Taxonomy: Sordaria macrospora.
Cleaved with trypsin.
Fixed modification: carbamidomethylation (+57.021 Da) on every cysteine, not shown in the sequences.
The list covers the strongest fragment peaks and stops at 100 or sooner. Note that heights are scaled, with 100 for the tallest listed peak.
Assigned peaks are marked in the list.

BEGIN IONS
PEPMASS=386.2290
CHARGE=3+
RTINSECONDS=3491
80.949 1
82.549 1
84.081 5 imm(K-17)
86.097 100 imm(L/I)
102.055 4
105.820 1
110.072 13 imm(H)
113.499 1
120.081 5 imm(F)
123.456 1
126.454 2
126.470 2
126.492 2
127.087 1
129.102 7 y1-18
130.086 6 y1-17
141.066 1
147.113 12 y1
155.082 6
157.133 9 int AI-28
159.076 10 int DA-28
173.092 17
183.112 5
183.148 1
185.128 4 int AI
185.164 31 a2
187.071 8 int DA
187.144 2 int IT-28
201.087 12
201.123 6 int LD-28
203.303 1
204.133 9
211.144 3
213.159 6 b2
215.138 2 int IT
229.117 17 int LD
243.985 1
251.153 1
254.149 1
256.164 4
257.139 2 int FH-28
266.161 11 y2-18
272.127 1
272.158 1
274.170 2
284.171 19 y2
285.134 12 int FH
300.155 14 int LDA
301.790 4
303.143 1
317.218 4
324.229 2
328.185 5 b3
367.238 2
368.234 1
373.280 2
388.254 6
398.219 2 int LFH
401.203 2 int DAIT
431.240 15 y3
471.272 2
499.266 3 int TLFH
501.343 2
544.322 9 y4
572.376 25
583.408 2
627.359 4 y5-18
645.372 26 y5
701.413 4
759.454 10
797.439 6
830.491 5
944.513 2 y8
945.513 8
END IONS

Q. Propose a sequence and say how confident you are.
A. VLDAITLFHK (99%)

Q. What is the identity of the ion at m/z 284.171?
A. The annotation at m/z 284.171 is y2, which stands for the last 2 residues (HK), charge 1+.

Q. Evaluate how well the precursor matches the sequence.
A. By calculation the m/z is 386.2290, which means an error of 0.0 ppm.

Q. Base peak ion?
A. The ion imm(L/I) gives the peak at m/z 86.097; it corresponds to the immonium ion of leucine or isoleucine.